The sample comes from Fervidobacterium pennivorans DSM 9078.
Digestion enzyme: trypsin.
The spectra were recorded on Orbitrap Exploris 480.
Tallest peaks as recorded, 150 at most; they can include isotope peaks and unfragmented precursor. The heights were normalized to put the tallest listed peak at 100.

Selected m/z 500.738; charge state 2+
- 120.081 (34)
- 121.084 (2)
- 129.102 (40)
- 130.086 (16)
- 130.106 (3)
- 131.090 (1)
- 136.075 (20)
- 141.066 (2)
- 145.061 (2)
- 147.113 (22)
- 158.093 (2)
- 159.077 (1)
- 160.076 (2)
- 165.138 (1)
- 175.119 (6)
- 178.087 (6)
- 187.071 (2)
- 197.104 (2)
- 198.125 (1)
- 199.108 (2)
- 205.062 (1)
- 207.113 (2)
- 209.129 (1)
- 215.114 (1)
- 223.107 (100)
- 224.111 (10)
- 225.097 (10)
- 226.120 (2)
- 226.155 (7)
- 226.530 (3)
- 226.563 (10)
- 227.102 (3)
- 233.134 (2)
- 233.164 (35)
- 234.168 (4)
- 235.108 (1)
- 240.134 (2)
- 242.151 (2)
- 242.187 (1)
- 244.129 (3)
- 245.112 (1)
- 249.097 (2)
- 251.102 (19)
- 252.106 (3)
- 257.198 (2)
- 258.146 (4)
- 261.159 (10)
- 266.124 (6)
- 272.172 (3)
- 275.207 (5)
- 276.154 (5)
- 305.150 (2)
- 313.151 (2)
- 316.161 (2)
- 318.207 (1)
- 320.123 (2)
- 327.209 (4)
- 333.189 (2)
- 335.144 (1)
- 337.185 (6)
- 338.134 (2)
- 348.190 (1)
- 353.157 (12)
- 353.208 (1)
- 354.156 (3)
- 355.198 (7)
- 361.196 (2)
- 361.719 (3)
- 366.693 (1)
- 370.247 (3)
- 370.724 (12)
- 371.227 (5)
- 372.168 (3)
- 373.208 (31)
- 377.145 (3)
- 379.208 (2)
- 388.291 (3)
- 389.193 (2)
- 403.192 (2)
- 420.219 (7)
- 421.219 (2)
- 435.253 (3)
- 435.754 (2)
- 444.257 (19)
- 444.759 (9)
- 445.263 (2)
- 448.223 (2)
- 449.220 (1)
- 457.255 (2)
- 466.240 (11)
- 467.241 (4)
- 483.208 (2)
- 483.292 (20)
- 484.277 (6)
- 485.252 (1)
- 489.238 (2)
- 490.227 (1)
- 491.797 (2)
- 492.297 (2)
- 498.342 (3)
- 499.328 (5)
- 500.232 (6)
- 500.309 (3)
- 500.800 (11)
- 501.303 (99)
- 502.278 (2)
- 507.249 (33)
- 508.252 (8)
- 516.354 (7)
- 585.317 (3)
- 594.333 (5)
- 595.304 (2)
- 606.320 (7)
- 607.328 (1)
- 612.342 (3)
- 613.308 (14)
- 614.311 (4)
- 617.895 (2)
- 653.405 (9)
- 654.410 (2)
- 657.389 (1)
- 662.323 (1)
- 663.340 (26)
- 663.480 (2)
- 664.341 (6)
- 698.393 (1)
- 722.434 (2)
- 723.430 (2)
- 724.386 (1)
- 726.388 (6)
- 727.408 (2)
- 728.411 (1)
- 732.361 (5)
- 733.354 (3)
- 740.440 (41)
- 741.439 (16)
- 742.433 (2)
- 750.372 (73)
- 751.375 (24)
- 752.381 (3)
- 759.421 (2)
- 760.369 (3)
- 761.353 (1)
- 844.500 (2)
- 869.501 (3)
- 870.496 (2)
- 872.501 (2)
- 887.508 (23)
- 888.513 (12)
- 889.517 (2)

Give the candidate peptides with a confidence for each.
1) SYSGVSSTGR [99%]

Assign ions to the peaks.
175.119 y1, 333.189 y3, 420.219 y4, 507.249 y5, 606.320 y6, 663.340 y7, 750.372 y8, 251.102 b2, 338.134 b3, 158.093 y1-NH3, 215.114 y2-NH3, 316.161 y3-NH3, 403.192 y4-NH3, 489.238 y5-H2O, 490.227 y5-NH3, 732.361 y8-H2O, 320.123 b3-H2O, 377.145 b4-H2O, 223.107 a2, 226.120 SGV-H2O internal, 244.129 SGV internal, 136.075 Imm-Y, 224.111 a2 M+1, 252.106 b2 M+1, 421.219 y4 M+1, 508.252 y5 M+1, 607.328 y6 M+1, 664.341 y7 M+1, 751.375 y8 M+1, 752.381 y8 M+2

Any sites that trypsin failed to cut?
No.

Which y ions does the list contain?
y1, y3, y4, y5, y6, y7 and y8.

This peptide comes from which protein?
Hypoxanthine phosphoribosyltransferase (Ferpe_2046, H9UF00), residues 66 to 75.